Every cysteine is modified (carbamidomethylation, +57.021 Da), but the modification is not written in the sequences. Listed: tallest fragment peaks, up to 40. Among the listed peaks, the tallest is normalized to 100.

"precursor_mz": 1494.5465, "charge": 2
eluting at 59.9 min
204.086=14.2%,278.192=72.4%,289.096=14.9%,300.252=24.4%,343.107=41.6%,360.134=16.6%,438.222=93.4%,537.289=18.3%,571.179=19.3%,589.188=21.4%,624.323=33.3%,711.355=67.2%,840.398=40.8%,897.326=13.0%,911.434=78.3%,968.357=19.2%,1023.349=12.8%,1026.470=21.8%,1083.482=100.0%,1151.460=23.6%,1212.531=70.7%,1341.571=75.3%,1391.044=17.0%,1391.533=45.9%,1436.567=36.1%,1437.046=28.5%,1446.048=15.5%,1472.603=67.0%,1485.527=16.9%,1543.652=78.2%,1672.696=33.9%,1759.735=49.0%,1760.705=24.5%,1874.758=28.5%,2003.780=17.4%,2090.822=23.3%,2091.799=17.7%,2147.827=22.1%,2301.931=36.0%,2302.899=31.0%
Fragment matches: y2 (278.192), y3 (438.222), y4 (537.289), y5 (624.323), y6 (711.355), y7 (840.398), y8 (911.434), y9 (1026.470), y10 (1083.482), y11 (1212.531), y12 (1341.571), y13 (1472.603), y14 (1543.652), y15 (1672.696), y16 (1759.735), y17 (1874.758), y18 (2003.780), y19 (2090.822), y20 (2147.827), y22 (2301.931), y22^2+ (1151.460), b2 (289.096), b3 (360.134), b3-NH3 (343.107), b5-H3PO4 (589.188), precursor-H2O^2+ (1485.527)
Likeliest peptide: QCACS(ph)PGGSEDSEAMEEGDAESSVCPR(+6) (prob. 99%)
Calculated mass: 2987.0658 Da | Precursor mass error: +4.2 ppm | Share of listed intensity explained: 78% | Bond coverage: 22 of 26 | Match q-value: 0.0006 | From protein: F-box only protein 38 (FBXO38, Q6PIJ6) | Measured neutral mass: 2987.078 Da

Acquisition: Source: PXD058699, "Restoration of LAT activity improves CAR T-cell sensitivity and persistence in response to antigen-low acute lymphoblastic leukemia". The origin of the sample is Homo sapiens. Conditions of this sample: strain: Jurkat (CD22BBz CAR clone) co-incubated with NALM6; material: cells; time: 15 min co-incubation; extract: phosphopeptides (TiO2 and Fe-NTA enrichment); fraction: high pH fraction 5. Digestion of the proteins employed trypsin. The fragmentation method was HCD, and the measurements were made on Q Exactive HF-X.